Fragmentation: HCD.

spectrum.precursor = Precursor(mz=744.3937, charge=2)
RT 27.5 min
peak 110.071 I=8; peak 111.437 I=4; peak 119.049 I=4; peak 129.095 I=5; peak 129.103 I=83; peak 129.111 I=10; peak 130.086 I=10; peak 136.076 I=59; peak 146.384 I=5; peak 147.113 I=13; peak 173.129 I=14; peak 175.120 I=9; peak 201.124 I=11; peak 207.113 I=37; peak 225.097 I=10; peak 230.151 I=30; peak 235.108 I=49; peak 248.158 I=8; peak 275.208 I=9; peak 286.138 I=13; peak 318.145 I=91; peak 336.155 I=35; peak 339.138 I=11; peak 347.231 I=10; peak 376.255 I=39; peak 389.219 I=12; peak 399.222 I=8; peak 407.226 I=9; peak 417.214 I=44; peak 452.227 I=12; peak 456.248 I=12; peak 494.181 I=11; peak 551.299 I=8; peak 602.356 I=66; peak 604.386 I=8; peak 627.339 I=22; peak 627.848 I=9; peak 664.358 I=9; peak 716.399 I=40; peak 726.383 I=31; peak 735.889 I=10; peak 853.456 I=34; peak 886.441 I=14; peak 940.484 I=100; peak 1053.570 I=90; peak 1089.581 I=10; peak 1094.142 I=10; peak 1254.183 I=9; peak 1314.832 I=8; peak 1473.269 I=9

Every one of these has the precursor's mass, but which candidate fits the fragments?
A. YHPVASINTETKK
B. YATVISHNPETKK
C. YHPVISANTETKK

B.

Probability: 99%
Interpreted peaks: {"110.071": "immonium H", "129.103": "y1-H2O", "130.086": "y1-NH3", "136.076": "immonium Y", "147.113": "y1", "173.129": "TV-CO internal", "201.124": "TV internal", "207.113": "a2", "225.097": "SH internal", "230.151": "TK internal", "235.108": "b2", "275.208": "y2", "318.145": "b3-H2O", "336.155": "b3", "376.255": "y3", "417.214": "b4-H2O", "452.227": "ISHN internal", "456.248": "PETK internal", "602.356": "y5", "627.339": "y11++", "716.399": "y6", "735.889": "precursor-NH3++", "853.456": "y7", "886.441": "b8", "940.484": "y8", "1053.570": "y9"}